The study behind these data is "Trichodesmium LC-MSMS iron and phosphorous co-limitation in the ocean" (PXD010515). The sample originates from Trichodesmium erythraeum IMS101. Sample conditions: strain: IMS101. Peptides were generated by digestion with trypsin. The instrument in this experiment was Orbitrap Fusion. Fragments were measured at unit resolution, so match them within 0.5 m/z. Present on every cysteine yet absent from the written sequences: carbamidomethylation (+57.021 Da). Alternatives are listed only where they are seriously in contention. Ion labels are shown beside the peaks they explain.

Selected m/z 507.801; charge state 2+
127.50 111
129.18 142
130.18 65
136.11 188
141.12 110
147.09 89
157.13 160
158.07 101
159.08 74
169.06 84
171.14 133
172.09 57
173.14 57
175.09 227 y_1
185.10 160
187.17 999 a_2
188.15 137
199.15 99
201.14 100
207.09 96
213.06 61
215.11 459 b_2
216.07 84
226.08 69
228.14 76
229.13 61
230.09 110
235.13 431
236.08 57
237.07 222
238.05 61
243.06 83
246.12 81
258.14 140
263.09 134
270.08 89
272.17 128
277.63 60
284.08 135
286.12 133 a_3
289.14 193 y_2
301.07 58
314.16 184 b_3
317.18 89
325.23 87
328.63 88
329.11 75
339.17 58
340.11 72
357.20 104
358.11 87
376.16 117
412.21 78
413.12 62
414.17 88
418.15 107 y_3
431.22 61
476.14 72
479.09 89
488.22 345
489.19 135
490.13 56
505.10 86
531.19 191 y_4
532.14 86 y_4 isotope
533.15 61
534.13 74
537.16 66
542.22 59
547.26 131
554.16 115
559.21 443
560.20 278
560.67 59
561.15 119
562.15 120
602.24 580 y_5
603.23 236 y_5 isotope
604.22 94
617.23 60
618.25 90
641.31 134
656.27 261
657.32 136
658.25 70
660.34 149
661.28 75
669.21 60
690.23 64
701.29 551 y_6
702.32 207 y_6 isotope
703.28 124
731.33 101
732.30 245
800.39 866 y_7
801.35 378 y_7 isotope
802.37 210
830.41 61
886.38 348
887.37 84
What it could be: {"TIVVAIENR": "confident"}
PTMs: none | Formula: C44H79N13O14 | Monoisotopic mass: 1013.5869 Da | Intensity explained: 35% | Taxon: Trichodesmium erythraeum | Observed mass: 1013.587 Da | Residues whose order the peaks leave open: T1-I2